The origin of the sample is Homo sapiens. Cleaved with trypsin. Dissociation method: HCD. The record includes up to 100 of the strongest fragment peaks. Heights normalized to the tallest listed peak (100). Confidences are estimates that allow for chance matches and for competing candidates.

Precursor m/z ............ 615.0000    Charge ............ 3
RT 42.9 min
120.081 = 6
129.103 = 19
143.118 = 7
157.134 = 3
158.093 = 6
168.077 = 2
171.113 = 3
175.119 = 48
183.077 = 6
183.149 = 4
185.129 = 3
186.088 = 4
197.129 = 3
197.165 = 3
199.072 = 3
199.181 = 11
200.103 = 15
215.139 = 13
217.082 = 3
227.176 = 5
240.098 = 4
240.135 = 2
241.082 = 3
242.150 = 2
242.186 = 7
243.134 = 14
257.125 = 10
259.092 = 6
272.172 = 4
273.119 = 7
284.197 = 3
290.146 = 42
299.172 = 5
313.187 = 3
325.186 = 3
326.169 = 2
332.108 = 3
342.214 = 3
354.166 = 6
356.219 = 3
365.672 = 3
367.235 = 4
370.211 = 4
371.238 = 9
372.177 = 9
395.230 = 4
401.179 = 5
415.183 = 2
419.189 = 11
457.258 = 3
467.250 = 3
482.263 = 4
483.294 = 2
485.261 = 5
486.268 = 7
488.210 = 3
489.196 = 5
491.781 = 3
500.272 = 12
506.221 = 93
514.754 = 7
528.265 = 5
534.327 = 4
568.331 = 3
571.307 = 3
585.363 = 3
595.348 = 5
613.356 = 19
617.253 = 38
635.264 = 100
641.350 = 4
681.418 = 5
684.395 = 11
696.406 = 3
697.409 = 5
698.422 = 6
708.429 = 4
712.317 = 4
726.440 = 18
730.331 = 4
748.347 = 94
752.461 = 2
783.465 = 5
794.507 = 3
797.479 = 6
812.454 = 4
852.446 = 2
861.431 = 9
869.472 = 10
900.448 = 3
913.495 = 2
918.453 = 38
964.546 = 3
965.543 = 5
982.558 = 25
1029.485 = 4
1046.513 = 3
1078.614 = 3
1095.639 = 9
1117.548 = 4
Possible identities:
  IKEELIAQGLLESEDR 98%
Formula: C79H135N21O29; Explained intensity: 81%; Bonds covered: 13 of 15; Taxon: Homo sapiens; Observed mass: 1841.978 Da; Residues the ladder does not order: I1-K2
Ion assignments:
143.118  GL-CO internal
157.134  IA-CO internal
158.093  y1-NH3
171.113  GL internal
175.119  y1
185.129  IA internal
186.088  QG internal
199.072  ES-H2O internal
199.181  LI-CO internal
200.103  AQ internal
215.139  EL-CO internal
217.082  ES internal
227.176  LI internal
241.082  EE-H2O internal
242.186  b2
243.134  EL internal
257.125  AQG internal
259.092  EE internal
273.119  y2-NH3
284.197  GLL internal
290.146  y2
299.172  QGL internal
313.187  IAQ internal
332.108  SED internal
354.166  EEL-H2O internal
356.219  ELI internal
365.672  y6-H2O^2
370.211  IAQG internal
372.177  EEL internal
401.179  y3-H2O
419.189  y3
482.263  b4-H2O
485.261  EELI internal
488.210  y4-H2O
489.196  y4-NH3
491.781  b9^2
500.272  b4
506.221  y4
514.754  y9-H2O^2
585.363  a5
595.348  b5-H2O
613.356  b5
617.253  y5-H2O
635.264  y5
708.429  b6-H2O
726.440  b6
730.331  y6-H2O
748.347  y6
797.479  b7
861.431  y7
900.448  y8-H2O
918.453  y8
964.546  b9-H2O
982.558  b9
1029.485  y9-NH3
1046.513  y9
1078.614  b10-NH3
1095.639  b10
1117.548  y10